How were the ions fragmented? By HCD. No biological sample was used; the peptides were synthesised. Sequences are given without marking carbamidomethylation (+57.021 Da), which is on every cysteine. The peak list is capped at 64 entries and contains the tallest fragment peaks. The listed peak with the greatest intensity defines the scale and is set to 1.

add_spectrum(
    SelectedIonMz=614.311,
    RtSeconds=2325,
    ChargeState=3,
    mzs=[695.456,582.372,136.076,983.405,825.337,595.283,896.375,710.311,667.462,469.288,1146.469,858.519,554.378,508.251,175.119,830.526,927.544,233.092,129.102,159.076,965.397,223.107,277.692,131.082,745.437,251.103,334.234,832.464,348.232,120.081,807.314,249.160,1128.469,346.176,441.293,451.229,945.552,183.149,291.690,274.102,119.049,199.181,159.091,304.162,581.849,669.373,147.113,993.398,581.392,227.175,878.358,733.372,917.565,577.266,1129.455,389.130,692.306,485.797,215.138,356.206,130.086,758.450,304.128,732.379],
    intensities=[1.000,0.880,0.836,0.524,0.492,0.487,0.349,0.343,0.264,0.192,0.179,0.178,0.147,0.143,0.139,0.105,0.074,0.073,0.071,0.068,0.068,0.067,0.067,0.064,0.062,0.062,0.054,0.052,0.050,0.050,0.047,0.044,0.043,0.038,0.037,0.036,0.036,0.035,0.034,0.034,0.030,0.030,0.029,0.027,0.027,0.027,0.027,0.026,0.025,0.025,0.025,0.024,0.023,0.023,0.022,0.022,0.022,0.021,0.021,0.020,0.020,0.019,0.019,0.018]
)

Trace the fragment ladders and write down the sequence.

Charge 3+ and m/z 614.311 put the neutral mass of the precursor at 1839.911 Da.

Here is the y series, read from the C-terminus and starting from water plus a proton (19.018):
y1 175.119: +156.101 = R
y2 304.162: +129.043 = E
y3 451.229: +147.067 = F
y4 508.251: +57.022 = G
y5 595.283: +87.032 = S
y6 710.311: +115.028 = D
y7 825.337: +115.026 = D
y8 896.375: +71.038 = A
y9 983.405: +87.030 = S
y10 1146.469: +163.064 = Y
Going from the last y ion to the whole peptide (MH+): 694.45 = an open gap

b series, reading in from the N-terminus, initial value a proton (1.007):
b 356.206: +355.199 = an open gap
b 469.288: +113.082 = L/I
b 582.372: +113.084 = L/I
b 695.456: +113.084 = L/I
b 858.519: +163.063 = Y
b 945.552: +87.033 = S

Result: (355.199 Da)LLLYSADDSGFER, incomplete where a mass is shown. Each L may be isoleucine.

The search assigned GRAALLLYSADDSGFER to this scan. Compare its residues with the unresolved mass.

The gap of 355.199 is GRAA, calculated 355.197.
Total: 1839.912 Da calculated, 1839.911 Da from the precursor.

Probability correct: 0.99
Annotation:
695.46 b7
582.37 b6
136.08 imm. Y
983.41 y9
825.34 y7
595.28 y5
896.38 y8
710.31 y6
667.46 a7
469.29 b5
1146.47 y10
858.52 b8
554.38 a6
508.25 y4
175.12 y1
830.53 a8
927.54 b9-H2O
233.09 int. YS-H2O
159.08 int. SA
965.40 y9-H2O
223.11 int. YS-CO
131.08 int. SA-CO
251.10 int. YS
348.23 b7++
120.08 imm. F
1128.47 y10-H2O
441.29 a5
451.23 y3
945.55 b9
291.69 b6++
274.10 int. SAD
199.18 int. LL-CO
304.16 y2
227.18 int. LL
878.36 y8-H2O
389.13 int. SADD
692.31 y6-H2O
356.21 b4